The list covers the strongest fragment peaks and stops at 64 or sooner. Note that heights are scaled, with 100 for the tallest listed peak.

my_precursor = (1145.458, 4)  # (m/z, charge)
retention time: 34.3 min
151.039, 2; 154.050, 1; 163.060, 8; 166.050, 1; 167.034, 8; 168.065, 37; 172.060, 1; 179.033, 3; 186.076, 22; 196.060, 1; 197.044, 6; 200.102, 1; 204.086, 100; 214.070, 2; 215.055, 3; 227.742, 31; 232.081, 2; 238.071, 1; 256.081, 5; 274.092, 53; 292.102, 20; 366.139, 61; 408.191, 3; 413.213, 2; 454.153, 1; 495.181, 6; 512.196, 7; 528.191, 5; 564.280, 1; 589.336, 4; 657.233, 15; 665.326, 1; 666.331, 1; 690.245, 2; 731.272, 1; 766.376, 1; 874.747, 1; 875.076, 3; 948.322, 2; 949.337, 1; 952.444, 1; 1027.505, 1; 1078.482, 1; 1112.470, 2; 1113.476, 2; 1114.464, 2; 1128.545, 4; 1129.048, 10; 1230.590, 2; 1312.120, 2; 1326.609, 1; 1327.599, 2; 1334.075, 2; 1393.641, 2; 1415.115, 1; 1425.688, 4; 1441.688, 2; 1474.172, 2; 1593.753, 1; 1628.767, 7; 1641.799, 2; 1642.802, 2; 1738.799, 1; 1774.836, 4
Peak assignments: none
Leading candidate: unidentified

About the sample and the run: Protease: trypsin. Fragmentation by HCD.